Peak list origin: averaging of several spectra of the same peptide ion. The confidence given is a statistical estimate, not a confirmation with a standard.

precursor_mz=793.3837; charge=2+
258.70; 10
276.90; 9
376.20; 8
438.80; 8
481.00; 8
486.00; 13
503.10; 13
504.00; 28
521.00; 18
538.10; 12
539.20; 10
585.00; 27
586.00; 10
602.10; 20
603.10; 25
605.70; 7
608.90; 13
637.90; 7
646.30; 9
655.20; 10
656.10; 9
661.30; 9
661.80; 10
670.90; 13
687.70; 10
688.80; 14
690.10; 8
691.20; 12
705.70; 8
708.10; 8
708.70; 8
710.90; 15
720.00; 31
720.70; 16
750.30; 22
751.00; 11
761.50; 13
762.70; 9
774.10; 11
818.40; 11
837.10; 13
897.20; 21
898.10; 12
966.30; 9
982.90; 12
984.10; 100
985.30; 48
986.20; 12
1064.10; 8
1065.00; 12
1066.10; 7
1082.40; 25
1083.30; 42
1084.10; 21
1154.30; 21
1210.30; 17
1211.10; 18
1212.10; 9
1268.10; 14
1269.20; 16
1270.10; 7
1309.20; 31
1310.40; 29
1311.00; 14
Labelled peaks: 276.90: y_2, 376.20: y_3, 504.00: y_4, 603.10: y_5, 750.30: y_6, 897.20: y_7, 984.10: y_8, 1083.30: y_9, 1154.30: y_10, 691.20: y_12++, 503.10: b_5, 602.10: b_6, 1082.40: b_10, 1210.30: b_11, 605.70: b_11++, 1309.20: b_12, 720.00: b_13++, 585.00: b_6-NH3, 486.00: b_5-NH3 or y_4-H2O, 966.30: y_8-H2O or b_9-NH3, 586.00: b_6-NH3 iso1, 898.10: y_7 iso1
Sequence: GM[+15.9949]INAVSFM[+15.9949]VKVEE (prob. 0.99)
Mods: oxidation on M2 and oxidation on M9
Molecular formula: C68H112N16O23S2
Bonds covered: 11 of 13
Species: Escherichia coli
Order not fixed by the main ion series: G1-M2, I3-N4

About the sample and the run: The sample is from Escherichia coli. MS2 fragmentation method: CID. Fragments were measured at unit resolution, so match them within 0.5 m/z.